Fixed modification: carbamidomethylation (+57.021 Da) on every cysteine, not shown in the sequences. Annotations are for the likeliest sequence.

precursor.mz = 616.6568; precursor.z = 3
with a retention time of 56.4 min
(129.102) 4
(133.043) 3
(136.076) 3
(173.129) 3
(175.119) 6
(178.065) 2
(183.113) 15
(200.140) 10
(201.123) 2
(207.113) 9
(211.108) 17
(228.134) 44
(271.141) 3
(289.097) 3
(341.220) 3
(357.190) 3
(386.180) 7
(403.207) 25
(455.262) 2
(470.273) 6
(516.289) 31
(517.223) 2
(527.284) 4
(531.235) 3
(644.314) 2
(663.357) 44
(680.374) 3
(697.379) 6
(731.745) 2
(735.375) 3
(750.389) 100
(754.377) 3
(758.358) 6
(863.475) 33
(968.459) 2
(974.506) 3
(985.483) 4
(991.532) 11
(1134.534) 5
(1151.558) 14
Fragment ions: 175.119 = y_1 | 403.207 = y_3 | 516.289 = y_4 | 663.357 = y_5 | 750.389 = y_6 | 863.475 = y_7 | 991.532 = y_8 | 1151.558 = y_9 | 754.377 = y_11++ | 228.134 = b_2 | 341.220 = b_3 | 455.262 = b_4 | 985.483 = b_7 | 386.180 = y_3-NH3 | 974.506 = y_8-NH3 | 1134.534 = y_9-NH3 | 211.108 = b_2-NH3 | 680.374 = b_5-NH3 | 968.459 = b_7-NH3 | 200.140 = a_2 | 173.129 = LS-CO internal | 183.113 = LS-H2O internal | 201.123 = LS internal | 289.097 = CQ internal | 357.190 = NK(gg) internal | 470.273 = LNK(gg) internal | 531.235 = K(gg)CQ internal | 133.043 = imm. C(cam)
ID: LNLNK(gg)CQLSFINNR
Confidence: confident
Modified residues: a diglycine remnant of ubiquitin on K5
Monoisotopic mass: 1846.9472 Da
Explained intensity: 90%
Bonds covered: 11 of 13
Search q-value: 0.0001
Protein's organism: Mus musculus
Measured neutral mass: 1846.949 Da

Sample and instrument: The biological material was derived from Mus musculus. Sample details: material: macrophages; treatment: vehicle (PBS); extract: K-ε-GG ubiquitin remnant peptide enrichment. The digest was prepared with trypsin. Setup: Q Exactive, HCD.